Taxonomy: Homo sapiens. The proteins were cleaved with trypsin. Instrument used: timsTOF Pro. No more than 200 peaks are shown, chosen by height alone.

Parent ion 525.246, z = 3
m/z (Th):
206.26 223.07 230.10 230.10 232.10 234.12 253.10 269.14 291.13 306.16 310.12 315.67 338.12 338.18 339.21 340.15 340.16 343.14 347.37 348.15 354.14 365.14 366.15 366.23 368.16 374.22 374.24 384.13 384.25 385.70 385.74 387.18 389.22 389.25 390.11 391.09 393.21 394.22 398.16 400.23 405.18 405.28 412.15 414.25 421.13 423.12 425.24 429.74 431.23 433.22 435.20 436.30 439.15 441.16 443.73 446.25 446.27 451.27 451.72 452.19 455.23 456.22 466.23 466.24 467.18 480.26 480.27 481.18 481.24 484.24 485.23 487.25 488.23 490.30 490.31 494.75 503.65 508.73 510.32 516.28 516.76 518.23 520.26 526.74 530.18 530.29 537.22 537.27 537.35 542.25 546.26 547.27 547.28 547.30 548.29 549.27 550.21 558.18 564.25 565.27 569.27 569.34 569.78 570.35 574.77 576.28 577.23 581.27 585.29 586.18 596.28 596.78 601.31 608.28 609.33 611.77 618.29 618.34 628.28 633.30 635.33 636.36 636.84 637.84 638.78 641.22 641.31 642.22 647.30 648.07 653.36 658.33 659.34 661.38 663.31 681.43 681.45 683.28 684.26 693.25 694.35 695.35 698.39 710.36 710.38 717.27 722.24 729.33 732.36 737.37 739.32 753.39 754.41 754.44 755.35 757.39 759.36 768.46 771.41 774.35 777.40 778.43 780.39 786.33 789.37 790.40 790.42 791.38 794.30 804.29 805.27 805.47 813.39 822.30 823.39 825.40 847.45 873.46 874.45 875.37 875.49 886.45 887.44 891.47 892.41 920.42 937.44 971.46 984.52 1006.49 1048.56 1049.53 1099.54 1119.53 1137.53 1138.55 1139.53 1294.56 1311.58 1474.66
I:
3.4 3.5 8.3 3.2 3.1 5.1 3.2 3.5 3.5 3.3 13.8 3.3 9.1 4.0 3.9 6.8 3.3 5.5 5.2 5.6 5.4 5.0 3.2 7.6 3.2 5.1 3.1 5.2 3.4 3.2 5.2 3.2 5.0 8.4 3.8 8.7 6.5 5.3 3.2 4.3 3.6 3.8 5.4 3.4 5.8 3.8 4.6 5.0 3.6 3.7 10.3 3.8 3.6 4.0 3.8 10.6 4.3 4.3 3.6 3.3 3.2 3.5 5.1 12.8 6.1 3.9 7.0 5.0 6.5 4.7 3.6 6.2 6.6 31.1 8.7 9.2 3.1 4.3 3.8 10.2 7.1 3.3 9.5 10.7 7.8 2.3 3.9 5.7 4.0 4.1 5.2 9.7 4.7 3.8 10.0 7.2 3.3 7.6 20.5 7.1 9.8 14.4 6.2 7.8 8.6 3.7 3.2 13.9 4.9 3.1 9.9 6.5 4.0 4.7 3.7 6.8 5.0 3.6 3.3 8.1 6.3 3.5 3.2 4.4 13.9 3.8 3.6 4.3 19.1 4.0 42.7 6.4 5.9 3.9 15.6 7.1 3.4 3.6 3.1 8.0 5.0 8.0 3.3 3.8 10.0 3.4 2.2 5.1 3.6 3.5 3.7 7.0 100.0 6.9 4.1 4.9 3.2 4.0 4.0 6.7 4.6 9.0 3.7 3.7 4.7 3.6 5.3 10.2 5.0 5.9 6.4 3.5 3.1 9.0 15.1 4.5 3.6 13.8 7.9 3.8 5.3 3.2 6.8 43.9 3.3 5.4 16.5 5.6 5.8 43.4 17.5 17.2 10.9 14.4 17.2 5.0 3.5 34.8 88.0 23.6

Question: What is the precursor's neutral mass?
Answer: Applying (m/z − 1.00728) × 3 yields 1572.716 Da.

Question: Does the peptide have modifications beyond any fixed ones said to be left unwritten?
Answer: Yes, it is modified: propionamide on C3.

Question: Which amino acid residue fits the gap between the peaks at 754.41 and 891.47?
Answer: gap=137.06; residue=histidine (H); residue mass=137.06

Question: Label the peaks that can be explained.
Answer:
y3 +TIR: 389.25
y4 +T: 490.30
y5 +Y: 653.36
y6 +T: 754.41
y7 +H: 891.47
y8 +D: 1006.49
y9 +M: 1137.53
y9²⁺: 569.27
y10 +C[Propionamide]: 1311.58
y11 +Y: 1474.66
y6-NH3: 737.37
y7-H2O: 873.46
y8-H2O²⁺: 494.75
y9-H2O: 1119.53
y10-NH3: 1294.56
y10-H2O²⁺: 647.30
b4-H2O: 550.21
internal-DH: 253.10
internal-YC[Propionamide]-CO: 310.12
internal-YC[Propionamide]: 338.12
internal-DHT: 354.14
internal-C[Propionamide]MDH: 558.18

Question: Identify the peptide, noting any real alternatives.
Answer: VYC[Propionamide]MDHTYTTIR, confident